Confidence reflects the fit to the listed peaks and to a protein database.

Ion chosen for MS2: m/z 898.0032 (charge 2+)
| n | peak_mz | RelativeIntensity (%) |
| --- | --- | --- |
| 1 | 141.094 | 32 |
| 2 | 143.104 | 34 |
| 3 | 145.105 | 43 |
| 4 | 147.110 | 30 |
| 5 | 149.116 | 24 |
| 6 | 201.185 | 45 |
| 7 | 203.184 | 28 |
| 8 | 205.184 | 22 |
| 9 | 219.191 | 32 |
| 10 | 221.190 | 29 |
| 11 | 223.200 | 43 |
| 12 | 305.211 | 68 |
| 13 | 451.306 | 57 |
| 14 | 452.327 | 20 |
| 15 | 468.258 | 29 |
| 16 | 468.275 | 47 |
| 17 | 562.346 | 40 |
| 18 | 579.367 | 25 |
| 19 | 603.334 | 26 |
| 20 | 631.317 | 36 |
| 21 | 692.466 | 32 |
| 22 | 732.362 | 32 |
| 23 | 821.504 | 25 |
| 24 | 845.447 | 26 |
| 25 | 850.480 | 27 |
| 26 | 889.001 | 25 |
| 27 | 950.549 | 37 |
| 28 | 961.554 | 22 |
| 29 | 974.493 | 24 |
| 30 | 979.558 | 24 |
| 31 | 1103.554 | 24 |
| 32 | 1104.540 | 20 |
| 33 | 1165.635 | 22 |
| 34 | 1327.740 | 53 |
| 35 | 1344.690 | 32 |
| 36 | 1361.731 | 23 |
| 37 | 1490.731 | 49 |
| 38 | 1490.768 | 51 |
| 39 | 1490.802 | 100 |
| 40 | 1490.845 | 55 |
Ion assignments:
  305.211 cleaved tag
  1327.740 y8
  468.275 b1
  562.346 y2-NH3
  950.549 y5
  692.466 y3
  1344.690 b8
  603.334 a2
  821.504 y4
  579.367 y2
  889.001 parent-H2O++
  1103.554 b6
Top hit: (itraq8)-YYTLEEIQK(itraq8)
Confidence in the match: secure
Modified residues: an iTRAQ 8-plex tag on the N-terminus and an iTRAQ 8-plex tag on K9; Calculated mass: 1794.0025 Da; Mass error: -5.9 ppm; Explained intensity: 31%; Backbone bonds with an ion: 6 of 8; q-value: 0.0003; Source protein: Cytochrome b5 heme-binding domain-containing protein (CYB5A, A0ABI7X656); Protein positions: 11-19; Observed mass: 1793.992 Da

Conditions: Source species: Felis catus. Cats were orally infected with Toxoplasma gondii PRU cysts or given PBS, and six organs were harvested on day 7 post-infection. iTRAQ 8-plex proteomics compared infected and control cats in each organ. Recorded for this sample: time: 7 days post-infection. Digestion of the proteins employed trypsin. Acquisition instrument: TripleTOF 5600.